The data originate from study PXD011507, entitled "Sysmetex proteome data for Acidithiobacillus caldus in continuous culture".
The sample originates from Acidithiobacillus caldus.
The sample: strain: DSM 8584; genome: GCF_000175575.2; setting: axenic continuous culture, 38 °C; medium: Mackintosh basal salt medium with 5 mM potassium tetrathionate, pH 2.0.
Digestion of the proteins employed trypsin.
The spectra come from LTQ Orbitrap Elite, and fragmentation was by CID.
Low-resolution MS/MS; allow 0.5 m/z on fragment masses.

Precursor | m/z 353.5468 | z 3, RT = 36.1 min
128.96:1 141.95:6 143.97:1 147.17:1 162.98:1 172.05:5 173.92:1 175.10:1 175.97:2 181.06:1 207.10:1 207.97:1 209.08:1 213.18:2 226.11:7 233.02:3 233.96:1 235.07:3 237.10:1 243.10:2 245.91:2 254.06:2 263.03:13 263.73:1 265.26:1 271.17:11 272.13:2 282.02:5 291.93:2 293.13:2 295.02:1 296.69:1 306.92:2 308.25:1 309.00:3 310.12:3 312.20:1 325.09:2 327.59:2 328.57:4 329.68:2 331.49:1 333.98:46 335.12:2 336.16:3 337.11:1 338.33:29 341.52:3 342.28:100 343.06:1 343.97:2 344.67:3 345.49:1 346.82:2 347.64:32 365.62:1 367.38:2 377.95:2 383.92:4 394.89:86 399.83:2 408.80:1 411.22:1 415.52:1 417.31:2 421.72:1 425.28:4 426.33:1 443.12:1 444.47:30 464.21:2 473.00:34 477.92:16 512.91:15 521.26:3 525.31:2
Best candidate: NGVLLHIHR
Confidence in the match: very high, 99%
Mods: none; Theoretical neutral mass: 1057.6145 Da; Error: +3.8 ppm; Backbone bonds with an ion: 5 of 8; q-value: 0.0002; Protein: Ribulose bisphosphate carboxylase large chain (cbbL, A0A1E7YS71); Residues: 279-287; Species: Acidithiobacillus caldus; Neutral mass: 1057.619 Da; Order not shown by the fragments: L5-H6, I7-R9
Ion assignments: 425.28 [y3], 338.33 [y5++], 394.89 [y6++], 444.47 [y7++], 473.00 [y8++], 172.05 [b2], 271.17 [b3], 243.10 [a3], 347.64 [precursor-H2O+++], 426.33 [y3 isotope]